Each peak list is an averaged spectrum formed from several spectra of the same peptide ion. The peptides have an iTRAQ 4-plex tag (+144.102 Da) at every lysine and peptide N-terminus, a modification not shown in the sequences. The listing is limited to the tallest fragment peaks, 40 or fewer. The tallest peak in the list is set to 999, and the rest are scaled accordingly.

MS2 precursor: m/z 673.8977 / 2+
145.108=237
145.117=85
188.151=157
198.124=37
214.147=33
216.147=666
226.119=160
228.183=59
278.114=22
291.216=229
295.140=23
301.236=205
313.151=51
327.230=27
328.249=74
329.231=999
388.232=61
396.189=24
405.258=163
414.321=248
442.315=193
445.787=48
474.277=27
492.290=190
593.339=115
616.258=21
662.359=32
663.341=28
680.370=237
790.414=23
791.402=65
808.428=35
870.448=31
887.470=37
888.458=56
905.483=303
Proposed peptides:
1. ALLPQSTSNK, 99%
PTMs: only the fixed ones | Formula: C53[13C]6H103N15[15N]2O18 | Matched intensity: 92% | Stretches of unproven order: none
Peaks accounted for: whole tag = 145.108, a1 = 188.151, internal PQ-CO = 198.124, b1 = 216.147, internal PQ = 226.119, y1 = 291.216, internal PQS-H2O = 295.140, a2 = 301.236, internal PQS = 313.151, b2 = 329.231, y2-NH3 = 388.232, y2 = 405.258, a3 = 414.321, b3 = 442.315, y3-H2O = 474.277, y3 = 492.290, y4 = 593.339, y5-H2O = 662.359, y5-NH3 = 663.341, y5 = 680.370, y6-H2O = 790.414, y6-NH3 = 791.402, y6 = 808.428, y7-H2O = 887.470, y7-NH3 = 888.458, y7 = 905.483

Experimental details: Taxon: Arabidopsis thaliana. Peptide fragmentation: HCD.